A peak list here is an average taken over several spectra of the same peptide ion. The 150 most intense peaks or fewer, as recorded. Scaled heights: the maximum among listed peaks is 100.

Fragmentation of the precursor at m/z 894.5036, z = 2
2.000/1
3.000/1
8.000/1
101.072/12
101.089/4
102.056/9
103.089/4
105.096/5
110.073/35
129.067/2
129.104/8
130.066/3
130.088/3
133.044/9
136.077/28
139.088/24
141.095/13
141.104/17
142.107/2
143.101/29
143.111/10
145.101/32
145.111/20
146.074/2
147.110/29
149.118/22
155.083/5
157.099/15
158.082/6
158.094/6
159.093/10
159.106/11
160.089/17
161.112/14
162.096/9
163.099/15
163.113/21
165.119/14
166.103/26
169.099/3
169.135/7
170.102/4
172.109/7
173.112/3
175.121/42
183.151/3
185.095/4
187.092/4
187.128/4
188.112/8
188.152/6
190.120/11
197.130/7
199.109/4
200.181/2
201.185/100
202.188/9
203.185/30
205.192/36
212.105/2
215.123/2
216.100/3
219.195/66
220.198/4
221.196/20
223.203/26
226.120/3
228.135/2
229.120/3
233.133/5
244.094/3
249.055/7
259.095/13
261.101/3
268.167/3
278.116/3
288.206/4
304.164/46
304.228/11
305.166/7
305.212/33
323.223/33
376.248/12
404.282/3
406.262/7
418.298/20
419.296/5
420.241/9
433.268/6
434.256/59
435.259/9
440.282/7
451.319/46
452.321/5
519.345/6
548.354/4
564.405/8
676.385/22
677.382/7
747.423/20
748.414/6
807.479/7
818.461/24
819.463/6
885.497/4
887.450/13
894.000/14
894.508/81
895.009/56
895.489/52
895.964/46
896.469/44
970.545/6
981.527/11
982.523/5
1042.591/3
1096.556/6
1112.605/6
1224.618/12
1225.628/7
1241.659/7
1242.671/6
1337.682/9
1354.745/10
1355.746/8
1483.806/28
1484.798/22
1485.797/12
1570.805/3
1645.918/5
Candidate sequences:
1. (itraq8)-EIEAAYNELK(itraq8) | 99%
Mods: an iTRAQ 8-plex tag on the N-terminus and an iTRAQ 8-plex tag on K10
Calculated monoisotopic mass: 1786.9926 Da
Matched intensity: 29%
Protein match: Spermidine/putrescine-binding periplasmic protein (potD, P0AFK9)
Residues: 191-200
Taxon: Escherichia coli
Stretches of unproven order: N7-E8
Ion assignments: 451.319 (y1), 564.405 (y2), 807.479 (y4), 970.545 (y5), 1112.605 (y7), 1241.659 (y8), 1354.745 (y9), 434.256 (b1), 676.385 (b3), 747.423 (b4), 818.461 (b5), 981.527 (b6), 1224.618 (b8), 1337.682 (b9), 406.262 (a1), 519.345 (a2), 885.497 (p-H2O++), 894.508 (p++), 102.056 (immonium E), 136.077 (immonium Y), 305.212 (intact tag), 435.259 (b1 isotope), 452.321 (y1 isotope), 677.382 (b3 isotope), 748.414 (b4 isotope), 819.463 (b5 isotope), 895.009 (p++ isotope), 982.523 (b6 isotope), 1225.628 (b8 isotope), 1242.671 (y8 isotope), 1355.746 (y9 isotope)

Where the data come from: The sample originates from Escherichia coli. Tandem mass spectra were obtained by HCD.